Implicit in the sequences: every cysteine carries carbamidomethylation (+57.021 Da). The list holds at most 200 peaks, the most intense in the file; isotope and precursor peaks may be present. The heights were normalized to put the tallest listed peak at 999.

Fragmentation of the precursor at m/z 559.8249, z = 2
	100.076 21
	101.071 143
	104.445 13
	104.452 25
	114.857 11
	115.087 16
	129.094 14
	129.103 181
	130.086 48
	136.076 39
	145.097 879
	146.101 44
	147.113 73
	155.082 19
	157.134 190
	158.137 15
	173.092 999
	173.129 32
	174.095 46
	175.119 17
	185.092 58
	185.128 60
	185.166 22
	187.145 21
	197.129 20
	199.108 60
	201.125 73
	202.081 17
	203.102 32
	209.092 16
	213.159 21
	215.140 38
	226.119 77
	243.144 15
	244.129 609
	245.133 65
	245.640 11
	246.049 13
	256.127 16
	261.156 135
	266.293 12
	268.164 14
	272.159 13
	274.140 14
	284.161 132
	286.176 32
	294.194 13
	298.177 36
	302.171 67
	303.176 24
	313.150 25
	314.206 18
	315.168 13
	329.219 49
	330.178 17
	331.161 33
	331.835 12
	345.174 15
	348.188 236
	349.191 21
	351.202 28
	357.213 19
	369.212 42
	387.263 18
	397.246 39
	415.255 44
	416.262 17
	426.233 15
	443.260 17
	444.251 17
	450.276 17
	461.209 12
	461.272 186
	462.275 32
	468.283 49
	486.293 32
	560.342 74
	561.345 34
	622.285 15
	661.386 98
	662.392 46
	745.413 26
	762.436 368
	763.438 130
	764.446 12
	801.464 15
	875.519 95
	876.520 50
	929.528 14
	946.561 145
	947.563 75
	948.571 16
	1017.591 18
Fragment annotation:
* 129.103 = y1-H2O
* 130.086 = y1-NH3
* 145.097 = a2
* 146.101 = a2 isotope
* 147.113 = y1
* 155.082 = b2-H2O
* 157.134 = internal-AI-CO
* 158.137 = internal-AI-CO isotope
* 173.092 = b2
* 173.129 = internal-TV-CO
* 174.095 = b2 isotope
* 185.092 = internal-TT-H2O
* 185.128 = internal-AI
* 185.166 = internal-VL-CO
* 187.145 = internal-IT-CO
* 197.129 = internal-IT-H2O
* 201.125 = internal-TV
* 202.081 = internal-SN
* 203.102 = internal-TT
* 213.159 = internal-VL
* 215.140 = internal-IT
* 226.119 = b3-H2O
* 243.144 = y2-H2O
* 244.129 = b3
* 245.133 = b3 isotope
* 261.156 = y2
* 268.164 = internal-AIT-H2O
* 272.159 = y5-NH3²⁺
* 284.161 = internal-TTV-H2O
* 286.176 = internal-AIT
* 302.171 = internal-TTV
* 303.176 = internal-TTV isotope
* 314.206 = internal-TVL
* 315.168 = internal-LSN
* 329.219 = a4
* 330.178 = y3-H2O
* 331.161 = y3-NH3
* 348.188 = y3
* 349.191 = y3 isotope
* 357.213 = b4
* 415.255 = internal-ITTV
* 416.262 = internal-ITTV isotope
* 443.260 = y4-H2O
* 461.272 = y4
* 462.275 = y4 isotope
* 661.386 = y6
* 662.392 = y6 isotope
* 745.413 = y7-NH3
* 762.436 = y7
* 763.438 = y7 isotope
* 764.446 = y7 2nd isotope
* 875.519 = y8
* 876.520 = y8 isotope
* 929.528 = y9-NH3
* 946.561 = y9
* 947.563 = y9 isotope
* 948.571 = y9 2nd isotope
* 1017.591 = y10
ID: TAAITTVLSNK
Est. probability: 99%
PTMs: none
Chemical formula: C48H87N13O17
Calculated mass: 1117.6343 Da
Error: +0.9 ppm
Bond coverage: 9 of 10
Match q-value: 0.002
Species: Bordetella bronchiseptica
Neutral mass: 1117.635 Da
Termini: one end was not made by the enzyme
Residues whose order the peaks leave open: T6-V7

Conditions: The sample was prepared from Bordetella bronchiseptica. Sample conditions: material: cells; medium: Stainer-Scholte medium. Proteins were proteolysed with trypsin. Mass spectrometer: Q Exactive.